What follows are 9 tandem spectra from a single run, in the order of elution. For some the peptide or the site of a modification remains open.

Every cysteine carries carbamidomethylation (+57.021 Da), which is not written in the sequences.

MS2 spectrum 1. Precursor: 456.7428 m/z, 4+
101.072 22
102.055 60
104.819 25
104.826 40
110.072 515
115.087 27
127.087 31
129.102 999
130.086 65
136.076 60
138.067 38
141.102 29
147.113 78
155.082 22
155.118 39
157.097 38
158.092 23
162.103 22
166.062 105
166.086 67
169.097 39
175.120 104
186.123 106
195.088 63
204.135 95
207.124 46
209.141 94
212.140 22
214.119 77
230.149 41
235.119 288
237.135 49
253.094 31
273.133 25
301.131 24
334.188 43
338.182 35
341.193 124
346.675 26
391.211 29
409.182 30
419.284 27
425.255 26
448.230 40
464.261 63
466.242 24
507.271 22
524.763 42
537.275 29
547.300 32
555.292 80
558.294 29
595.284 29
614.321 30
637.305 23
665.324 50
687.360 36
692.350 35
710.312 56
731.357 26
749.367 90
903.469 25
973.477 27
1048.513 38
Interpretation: unassigned

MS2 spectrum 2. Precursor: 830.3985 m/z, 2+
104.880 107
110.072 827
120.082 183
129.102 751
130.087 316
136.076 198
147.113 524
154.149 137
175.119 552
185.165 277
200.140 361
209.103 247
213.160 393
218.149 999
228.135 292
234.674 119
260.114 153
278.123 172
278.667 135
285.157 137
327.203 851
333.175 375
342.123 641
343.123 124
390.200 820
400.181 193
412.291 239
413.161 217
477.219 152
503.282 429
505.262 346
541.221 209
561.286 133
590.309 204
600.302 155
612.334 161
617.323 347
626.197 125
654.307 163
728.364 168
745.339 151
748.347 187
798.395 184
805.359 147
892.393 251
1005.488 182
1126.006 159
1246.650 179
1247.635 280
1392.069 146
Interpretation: none found
Seems to contain ions of: M[+15.9949]GHAGALISGGADTADAK (2+, m/z 829.89): y1 147.113, y2 218.149, y3 333.175, b3 342.123, b4 413.161, y5 505.262, b6 541.221, b7 654.307, y8 748.347, y11 1005.488

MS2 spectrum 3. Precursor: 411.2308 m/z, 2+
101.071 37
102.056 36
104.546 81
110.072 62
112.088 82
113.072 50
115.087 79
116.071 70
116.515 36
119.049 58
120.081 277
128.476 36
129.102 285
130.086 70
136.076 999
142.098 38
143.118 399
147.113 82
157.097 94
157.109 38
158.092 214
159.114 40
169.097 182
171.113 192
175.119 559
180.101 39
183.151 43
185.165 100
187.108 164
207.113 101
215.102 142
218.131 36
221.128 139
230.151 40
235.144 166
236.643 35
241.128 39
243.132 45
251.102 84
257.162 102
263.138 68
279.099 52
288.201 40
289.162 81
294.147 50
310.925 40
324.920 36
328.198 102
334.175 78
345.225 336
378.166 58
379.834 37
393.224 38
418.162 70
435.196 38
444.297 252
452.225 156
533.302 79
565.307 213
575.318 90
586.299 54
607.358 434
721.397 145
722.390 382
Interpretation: VDYVAVR
Conf.: 90%
Also possible: none
Error: +3.3 ppm
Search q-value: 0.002
Source protein: Pantothenate synthetase (panC, Q7WF42)
Peaks accounted for:
112.088 imm R-17
136.076 imm Y
143.118 int VA-28
157.109 y1-18
158.092 y1-17
171.113 int VA
175.119 y1
187.108 a2
215.102 b2
235.144 int YV-28
251.102 int DY-28
257.162 y2-17
263.138 int YV
279.099 int DY
328.198 y3-17
334.175 int YVA
345.225 y3
378.166 b3
444.297 y4
607.358 y5
722.390 y6

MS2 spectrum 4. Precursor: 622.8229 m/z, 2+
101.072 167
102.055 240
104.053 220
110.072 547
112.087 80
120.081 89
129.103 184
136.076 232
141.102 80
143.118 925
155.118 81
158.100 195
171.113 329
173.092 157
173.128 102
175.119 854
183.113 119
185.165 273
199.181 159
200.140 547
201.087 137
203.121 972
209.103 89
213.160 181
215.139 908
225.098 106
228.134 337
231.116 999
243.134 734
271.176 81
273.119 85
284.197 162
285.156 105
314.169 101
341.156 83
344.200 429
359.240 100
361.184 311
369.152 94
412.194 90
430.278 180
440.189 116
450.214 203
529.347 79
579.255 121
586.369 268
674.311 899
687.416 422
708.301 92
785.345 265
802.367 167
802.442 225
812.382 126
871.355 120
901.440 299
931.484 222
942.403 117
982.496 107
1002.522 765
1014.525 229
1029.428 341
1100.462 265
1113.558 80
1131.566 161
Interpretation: IEAEDTGVAALR
Conf.: 90%
Also possible: none
Error: -7.7 ppm
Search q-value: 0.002
Source protein: Oxidoreductase, NAD-binding domain protein (L490_5013, A0ABR4RGN3)
Peaks accounted for:
102.055 imm E
112.087 imm R-17
175.119 y1
215.139 a2
228.134 int GVA
243.134 b2
271.176 y2-17
314.169 b3
359.240 y3
430.278 y4
529.347 y5
586.369 y6
687.416 y7
802.442 y8
931.484 y9
1002.522 y10
1113.558 y11-18
1131.566 y11
Probably mixed in: GIILSGSHASAYEEGSMR (3+, m/z 622.30): b2 171.113, b3 284.197, y4 450.214, y5 579.255, y6 708.301, y8 942.403, y9 1029.428, y10 1100.462

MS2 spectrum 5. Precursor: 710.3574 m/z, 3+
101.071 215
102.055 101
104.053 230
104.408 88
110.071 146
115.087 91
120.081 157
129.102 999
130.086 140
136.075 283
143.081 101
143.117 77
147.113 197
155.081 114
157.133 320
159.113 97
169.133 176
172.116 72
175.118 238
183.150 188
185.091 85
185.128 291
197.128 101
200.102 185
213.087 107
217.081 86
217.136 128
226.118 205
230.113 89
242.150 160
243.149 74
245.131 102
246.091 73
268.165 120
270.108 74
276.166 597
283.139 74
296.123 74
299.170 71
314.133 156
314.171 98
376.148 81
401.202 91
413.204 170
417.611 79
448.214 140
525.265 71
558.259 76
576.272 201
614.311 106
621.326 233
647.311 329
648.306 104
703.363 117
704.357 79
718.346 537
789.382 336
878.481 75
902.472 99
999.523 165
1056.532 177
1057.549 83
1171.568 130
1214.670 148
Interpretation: unknown

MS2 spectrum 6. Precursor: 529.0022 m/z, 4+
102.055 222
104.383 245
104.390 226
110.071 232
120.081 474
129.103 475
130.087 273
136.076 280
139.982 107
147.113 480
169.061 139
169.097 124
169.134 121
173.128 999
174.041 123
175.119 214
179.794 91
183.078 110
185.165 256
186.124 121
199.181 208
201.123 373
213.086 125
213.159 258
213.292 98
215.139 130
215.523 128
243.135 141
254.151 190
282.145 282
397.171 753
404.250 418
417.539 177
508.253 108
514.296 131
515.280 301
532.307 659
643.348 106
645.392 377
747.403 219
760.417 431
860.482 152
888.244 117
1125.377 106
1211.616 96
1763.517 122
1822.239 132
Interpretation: no peptide assigned

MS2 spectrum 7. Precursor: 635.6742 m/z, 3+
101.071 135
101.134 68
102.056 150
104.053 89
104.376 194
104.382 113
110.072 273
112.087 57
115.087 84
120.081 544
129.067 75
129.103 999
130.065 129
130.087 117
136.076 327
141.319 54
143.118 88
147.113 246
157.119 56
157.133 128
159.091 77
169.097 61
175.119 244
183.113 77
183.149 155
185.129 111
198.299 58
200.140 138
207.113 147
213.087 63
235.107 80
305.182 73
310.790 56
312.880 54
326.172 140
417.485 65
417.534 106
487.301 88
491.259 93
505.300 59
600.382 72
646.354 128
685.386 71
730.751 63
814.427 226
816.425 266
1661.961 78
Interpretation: RLGMQVEFKPIDWSAK
Conf.: 90%
Also possible: none
Error: +1.5 ppm
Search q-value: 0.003
Source protein: ABC transporter, phosphonate, periplasmic substrate-binding protein (L490_2609, A0ABR4RD72)
Peaks accounted for:
101.071 imm Q
102.056 imm E
104.053 imm M
112.087 imm R-17
120.081 imm F
129.103 y1-18
130.087 y1-17
147.113 y1
159.091 imm W
200.140 y2-18
305.182 y3
326.172 int PID
491.259 y4
685.386 b6
814.427 b7
816.425 y7

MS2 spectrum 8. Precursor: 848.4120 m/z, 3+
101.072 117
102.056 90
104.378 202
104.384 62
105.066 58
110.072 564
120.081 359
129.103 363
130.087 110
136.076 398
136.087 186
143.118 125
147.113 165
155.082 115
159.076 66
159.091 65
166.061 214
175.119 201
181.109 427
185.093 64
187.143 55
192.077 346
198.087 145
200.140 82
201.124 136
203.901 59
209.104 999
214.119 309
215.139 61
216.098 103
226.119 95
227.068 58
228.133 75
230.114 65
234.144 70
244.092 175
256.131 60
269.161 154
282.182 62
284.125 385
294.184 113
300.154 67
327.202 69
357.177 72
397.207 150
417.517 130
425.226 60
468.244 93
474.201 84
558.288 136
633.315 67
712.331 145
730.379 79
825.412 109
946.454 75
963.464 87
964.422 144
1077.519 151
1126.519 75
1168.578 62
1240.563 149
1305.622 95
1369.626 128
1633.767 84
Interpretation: AHPGELAYASAGIGGTQHLSAEMFK
Conf.: 90%
Also possible: none
Error: -5.2 ppm
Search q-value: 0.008
Source protein: Tripartite tricarboxylate transporter family receptor (L490_4783, A0ABR4RFU4)
Peaks accounted for:
101.072 imm Q
102.056 imm E
110.072 imm H
120.081 imm F
129.103 y1-18
130.087 y1-17
136.076 imm Y
147.113 y1
181.109 a2
198.087 int SAG-18
209.104 b2
216.098 int SAG
228.133 int GIG
230.114 int ASA
284.125 int PGE
294.184 y2
300.154 int GEL
397.207 int PGEL
425.226 y3
468.244 int PGELA
474.201 b5-18
712.331 y6
825.412 y7
1305.622 y12

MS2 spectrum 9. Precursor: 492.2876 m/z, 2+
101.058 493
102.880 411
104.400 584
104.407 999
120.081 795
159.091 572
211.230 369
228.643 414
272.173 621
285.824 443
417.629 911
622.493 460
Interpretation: unknown

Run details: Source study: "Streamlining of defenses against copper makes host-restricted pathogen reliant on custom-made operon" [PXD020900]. Sample from Bordetella bronchiseptica. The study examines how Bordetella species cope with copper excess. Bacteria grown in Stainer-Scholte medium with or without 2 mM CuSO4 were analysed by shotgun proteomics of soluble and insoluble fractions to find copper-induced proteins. Recorded for this sample: material: cells; medium: Stainer-Scholte medium. The proteins had been digested by trypsin. Note that the instrument was Q Exactive.